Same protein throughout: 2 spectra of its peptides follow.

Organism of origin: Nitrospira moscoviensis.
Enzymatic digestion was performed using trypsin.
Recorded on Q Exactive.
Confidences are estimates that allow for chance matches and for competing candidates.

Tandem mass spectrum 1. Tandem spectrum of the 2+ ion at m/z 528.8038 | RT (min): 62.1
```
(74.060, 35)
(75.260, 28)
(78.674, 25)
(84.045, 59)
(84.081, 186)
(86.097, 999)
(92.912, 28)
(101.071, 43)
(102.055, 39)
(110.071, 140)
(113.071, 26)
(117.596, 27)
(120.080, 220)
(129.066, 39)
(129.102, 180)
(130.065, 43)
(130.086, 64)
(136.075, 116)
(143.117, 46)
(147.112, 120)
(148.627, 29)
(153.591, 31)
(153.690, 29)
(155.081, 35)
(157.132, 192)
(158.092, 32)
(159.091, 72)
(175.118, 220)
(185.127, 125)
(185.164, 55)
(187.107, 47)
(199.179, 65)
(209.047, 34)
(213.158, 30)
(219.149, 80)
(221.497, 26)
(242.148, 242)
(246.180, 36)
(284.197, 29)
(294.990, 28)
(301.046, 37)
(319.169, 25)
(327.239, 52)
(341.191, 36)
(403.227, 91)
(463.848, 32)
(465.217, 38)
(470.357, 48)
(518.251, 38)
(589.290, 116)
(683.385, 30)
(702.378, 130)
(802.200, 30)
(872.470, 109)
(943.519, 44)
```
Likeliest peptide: LAGLIADLDR
Estimated probability: 99%
Fragment matches: {"immonium L/I": 86.097, "internal-AG-CO": 101.071, "internal-AG": 129.066, "a2": 157.132, "y1-NH3": 158.092, "y1": 175.118, "b2": 185.127, "b3": 242.148, "internal-GLI": 284.197, "y3": 403.227, "y4": 518.251, "y5": 589.290, "y6": 702.378, "y8": 872.470, "y9": 943.519}

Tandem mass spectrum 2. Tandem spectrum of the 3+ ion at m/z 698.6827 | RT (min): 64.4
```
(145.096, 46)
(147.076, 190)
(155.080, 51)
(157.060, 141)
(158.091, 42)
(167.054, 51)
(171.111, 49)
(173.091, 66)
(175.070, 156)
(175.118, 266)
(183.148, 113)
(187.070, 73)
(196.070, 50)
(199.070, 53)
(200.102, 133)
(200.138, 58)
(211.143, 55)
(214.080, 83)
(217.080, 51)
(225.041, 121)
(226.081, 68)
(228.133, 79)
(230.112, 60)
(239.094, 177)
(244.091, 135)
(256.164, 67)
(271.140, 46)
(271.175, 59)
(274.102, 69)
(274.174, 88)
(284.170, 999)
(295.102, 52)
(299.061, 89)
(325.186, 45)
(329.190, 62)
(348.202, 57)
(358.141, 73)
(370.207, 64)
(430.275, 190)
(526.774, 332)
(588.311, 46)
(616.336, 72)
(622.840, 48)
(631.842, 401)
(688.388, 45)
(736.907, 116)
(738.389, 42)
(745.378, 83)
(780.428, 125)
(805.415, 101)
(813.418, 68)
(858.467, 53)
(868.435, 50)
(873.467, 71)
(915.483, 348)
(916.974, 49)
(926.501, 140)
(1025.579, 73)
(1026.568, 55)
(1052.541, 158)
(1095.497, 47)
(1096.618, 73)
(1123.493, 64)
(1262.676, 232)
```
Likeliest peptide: SSSSGESPLPLHGLEADAALR
Estimated probability: 99%
Fragment matches: {"a2": 147.076, "b2-H2O": 157.060, "y1-NH3": 158.091, "internal-GL": 171.111, "b2": 175.070, "y1": 175.118, "internal-PL-CO": 183.148, "internal-GE": 187.070, "internal-ES-H2O": 199.070, "internal-PL": 211.143, "internal-ES": 217.080, "b3-H2O": 244.091, "internal-AAL": 256.164, "y2-NH3": 271.175, "internal-SGE": 274.102, "internal-PLH": 348.202, "y4": 430.275, "y10++": 526.774, "y6": 616.336, "y12-H2O++": 622.840, "y12++": 631.842, "y13++": 688.388, "y14++": 736.907, "y7": 745.378, "y15++": 780.428, "y8": 858.467, "y9": 915.483, "y18++": 916.974, "y10": 1052.541, "y12": 1262.676}

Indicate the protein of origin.
DNA-binding protein Fis / transcriptional regulator, Fis family (NITMOv2_0458, A0A0K2G7P6).

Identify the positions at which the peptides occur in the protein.
SSSSGESPLPLHGLEADAALR (2-22), LAGLIADLDR (239-248).

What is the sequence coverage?
5% of the sequence (31 out of 647 residues).